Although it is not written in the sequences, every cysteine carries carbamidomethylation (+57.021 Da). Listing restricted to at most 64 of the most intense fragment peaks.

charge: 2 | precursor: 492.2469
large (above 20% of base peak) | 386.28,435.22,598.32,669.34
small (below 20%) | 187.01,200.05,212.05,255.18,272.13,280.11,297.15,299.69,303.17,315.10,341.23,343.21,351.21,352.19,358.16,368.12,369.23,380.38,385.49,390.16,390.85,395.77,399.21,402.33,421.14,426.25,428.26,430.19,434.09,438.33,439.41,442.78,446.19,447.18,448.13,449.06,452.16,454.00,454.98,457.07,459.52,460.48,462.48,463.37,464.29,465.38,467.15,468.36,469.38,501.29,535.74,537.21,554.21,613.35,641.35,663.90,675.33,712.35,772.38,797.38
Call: GEQAPASAPR (0.99)
Modifications: none; Molecular formula: C40H66N14O15; Explained intensity: 61%; Cleavages seen: 7 of 9; Observed mass: 982.479 Da; Specificity: one end was not made by the enzyme; Stretches of unproven order: G1-E2, P9-R10
Ions assigned: {"y2": 272.13, "y3": 343.21, "y4": 430.19, "y5": 501.29, "y6": 598.32, "y7": 669.34, "y8": 797.38, "y8++": 399.21, "b2": 187.01, "b3": 315.10, "b4": 386.28, "b6": 554.21, "b7": 641.35, "b8": 712.35, "y8-H2O++": 390.16, "b3-H2O": 297.15, "b4-H2O": 368.12, "b6-NH3": 537.21, "a4": 358.16}

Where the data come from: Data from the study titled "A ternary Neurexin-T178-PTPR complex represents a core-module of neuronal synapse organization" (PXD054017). Organisms in this study: Mus musculus and Rattus norvegicus. The sample: material: brain membrane fraction; treatment: affinity purification with anti-PTPRS; method: Orbitrap Elite, CID top10. For digestion, trypsin was used. Fragmentation used: CID. Fragment tolerance: 0.5 m/z.